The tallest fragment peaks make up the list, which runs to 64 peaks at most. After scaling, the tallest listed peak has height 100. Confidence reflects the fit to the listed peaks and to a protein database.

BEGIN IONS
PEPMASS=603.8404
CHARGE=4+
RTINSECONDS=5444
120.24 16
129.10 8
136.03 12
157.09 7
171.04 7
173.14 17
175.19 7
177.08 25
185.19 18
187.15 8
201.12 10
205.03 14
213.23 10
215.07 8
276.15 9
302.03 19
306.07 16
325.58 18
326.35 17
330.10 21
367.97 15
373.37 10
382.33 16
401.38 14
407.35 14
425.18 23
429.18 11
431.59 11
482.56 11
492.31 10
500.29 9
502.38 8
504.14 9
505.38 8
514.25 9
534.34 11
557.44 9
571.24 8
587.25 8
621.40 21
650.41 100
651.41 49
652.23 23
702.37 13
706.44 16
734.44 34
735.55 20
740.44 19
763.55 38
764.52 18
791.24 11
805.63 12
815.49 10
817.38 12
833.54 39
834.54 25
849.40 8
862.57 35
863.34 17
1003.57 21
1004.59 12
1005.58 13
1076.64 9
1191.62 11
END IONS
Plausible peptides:
#1 SISHPVLVIGFADDVVLPAHLGR, 99%
Calculated mass: 2411.3325 Da | Intensity explained: 56%
Marked peaks: 120.24: immonium F, 157.09: y1-H2O, 173.14: a2 or y3++, 175.19: y1, 201.12: b2, 213.23: b4++, 215.07: y2-NH3, 367.97: b7++, 382.33: y7++, 425.18: b4, 502.38: b10++, 587.25: y11-H2O++, 621.40: b6, 650.41: y6, 651.41: y6 isotope, 706.44: a7, 734.44: b7, 735.55: b7 isotope, 763.55: y7, 764.52: y7 isotope, 815.49: b8-H2O, 833.54: b8, 834.54: b8 isotope, 862.57: y8, 1003.57: b10, 1004.59: b10 isotope, 1076.64: y10, 1191.62: y11

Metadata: The origin of the sample is Mycolicibacterium smegmatis. Sample conditions: material: whole cells; medium: Middlebrook 7H9; time: mid-exponential phase (OD600 0.8); genotype: nagA deletion mutant. The protein sample was treated with trypsin for digestion. Mass spectrometer used: Orbitrap Fusion. Expect fragment mass errors of up to 0.5 m/z.